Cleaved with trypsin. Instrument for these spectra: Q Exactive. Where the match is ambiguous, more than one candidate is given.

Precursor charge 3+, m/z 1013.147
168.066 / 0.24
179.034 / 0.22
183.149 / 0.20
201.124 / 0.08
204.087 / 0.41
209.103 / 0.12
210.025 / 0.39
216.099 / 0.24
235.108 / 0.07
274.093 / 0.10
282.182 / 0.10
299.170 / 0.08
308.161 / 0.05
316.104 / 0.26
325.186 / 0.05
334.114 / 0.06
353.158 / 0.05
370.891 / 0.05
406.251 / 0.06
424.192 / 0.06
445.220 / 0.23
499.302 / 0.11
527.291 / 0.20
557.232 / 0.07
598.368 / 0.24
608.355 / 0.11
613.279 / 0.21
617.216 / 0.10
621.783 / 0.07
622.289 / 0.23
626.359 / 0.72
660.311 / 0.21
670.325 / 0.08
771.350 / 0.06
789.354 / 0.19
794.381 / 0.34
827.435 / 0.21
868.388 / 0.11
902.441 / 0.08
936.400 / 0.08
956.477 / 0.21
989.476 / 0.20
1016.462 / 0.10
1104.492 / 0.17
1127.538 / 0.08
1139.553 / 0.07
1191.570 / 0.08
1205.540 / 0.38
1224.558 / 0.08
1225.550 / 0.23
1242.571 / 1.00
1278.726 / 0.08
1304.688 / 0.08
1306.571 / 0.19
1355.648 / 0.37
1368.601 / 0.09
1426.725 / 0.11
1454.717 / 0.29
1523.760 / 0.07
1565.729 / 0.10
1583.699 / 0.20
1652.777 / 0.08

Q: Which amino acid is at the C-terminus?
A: A (alanine).

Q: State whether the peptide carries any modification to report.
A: The answer is no.

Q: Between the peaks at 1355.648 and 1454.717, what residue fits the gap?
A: A difference of 99.069 is observed; it matches valine (V), residue mass 99.068.

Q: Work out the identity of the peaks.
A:
- 201.124: internal-SL
- 209.103: internal-HA
- 216.099: internal-SQ
- 308.161: y3
- 353.158: internal-SQH
- 424.192: internal-SQHA
- 445.220: y4
- 527.291: b4
- 598.368: a5
- 608.355: b5-H2O
- 613.279: b11-NH3^2
- 621.783: b11^2
- 626.359: b5
- 660.311: y6
- 771.350: y7-H2O
- 789.354: y7
- 827.435: b7
- 902.441: y8
- 956.477: b8
- 989.476: y9
- 1016.462: b18-NH3^2
- 1104.492: y10
- 1127.538: b10
- 1205.540: y11
- 1224.558: b11-H2O
- 1225.550: b11-NH3
- 1242.571: b11
- 1355.648: b12
- 1368.601: y12
- 1426.725: a13
- 1454.717: b13
- 1523.760: b14-H2O
- 1583.699: y14
- 1652.777: b15-NH3

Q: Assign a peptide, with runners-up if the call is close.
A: ERQLVSNENGDLVSQYTDSLESQHAFA (99%)